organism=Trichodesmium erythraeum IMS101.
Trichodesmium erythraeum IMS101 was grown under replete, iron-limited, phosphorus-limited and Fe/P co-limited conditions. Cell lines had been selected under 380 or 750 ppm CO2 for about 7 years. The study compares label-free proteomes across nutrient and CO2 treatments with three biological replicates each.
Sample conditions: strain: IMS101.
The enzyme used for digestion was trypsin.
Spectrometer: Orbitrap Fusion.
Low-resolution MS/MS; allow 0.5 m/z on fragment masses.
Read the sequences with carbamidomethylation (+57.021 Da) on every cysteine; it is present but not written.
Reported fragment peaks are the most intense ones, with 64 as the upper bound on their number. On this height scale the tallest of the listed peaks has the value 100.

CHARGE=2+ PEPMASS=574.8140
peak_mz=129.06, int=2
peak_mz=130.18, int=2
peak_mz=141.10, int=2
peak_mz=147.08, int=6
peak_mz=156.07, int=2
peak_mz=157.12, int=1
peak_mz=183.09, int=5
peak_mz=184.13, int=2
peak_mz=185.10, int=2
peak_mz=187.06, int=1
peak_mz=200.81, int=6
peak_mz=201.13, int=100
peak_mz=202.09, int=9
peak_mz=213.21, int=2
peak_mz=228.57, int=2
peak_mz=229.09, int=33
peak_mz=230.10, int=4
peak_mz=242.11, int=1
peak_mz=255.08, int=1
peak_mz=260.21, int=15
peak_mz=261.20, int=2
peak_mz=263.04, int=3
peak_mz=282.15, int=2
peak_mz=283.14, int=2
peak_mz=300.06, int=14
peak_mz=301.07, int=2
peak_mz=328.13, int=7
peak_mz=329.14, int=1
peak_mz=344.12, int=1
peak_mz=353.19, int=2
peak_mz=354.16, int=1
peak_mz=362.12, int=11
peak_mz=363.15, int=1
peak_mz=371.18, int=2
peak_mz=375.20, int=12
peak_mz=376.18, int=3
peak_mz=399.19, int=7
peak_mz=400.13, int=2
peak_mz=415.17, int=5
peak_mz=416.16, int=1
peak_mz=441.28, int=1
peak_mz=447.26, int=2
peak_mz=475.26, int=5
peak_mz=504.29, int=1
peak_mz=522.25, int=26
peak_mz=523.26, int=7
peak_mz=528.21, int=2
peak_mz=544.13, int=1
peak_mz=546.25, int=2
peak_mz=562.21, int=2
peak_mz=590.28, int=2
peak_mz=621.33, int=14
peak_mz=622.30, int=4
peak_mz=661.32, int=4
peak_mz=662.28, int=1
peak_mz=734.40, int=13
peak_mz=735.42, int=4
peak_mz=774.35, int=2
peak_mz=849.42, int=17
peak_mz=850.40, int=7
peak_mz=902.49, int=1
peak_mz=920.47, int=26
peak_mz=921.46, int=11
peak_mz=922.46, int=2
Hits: {"DLADLVFDLK": "very strong"}
Mods: none
Monoisotopic mass: 1147.6125 Da
Error: +0.8 ppm
Matched intensity: 73%
Bond coverage: 8 of 9
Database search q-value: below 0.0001
From protein: Uncharacterized protein (Tery_3158, Q10ZN8)
Location: 571-580
Protein's organism: Trichodesmium erythraeum
Observed mass: 1147.613 Da
Order not fixed by the main ion series: D1-L2
Interpreted peaks:
201.13  a2
229.09  b2
522.25  y4
920.47  y8
849.42  y7
260.21  y2
300.06  b3
621.33  y5
734.40  y6
375.20  y3
921.46  y8 isotope
523.26  y4 isotope
850.40  y7 isotope
147.08  y1
415.17  b4
735.42  y6 isotope
622.30  y5 isotope
376.18  y3 isotope
282.15  b3-H2O
416.16  b4 isotope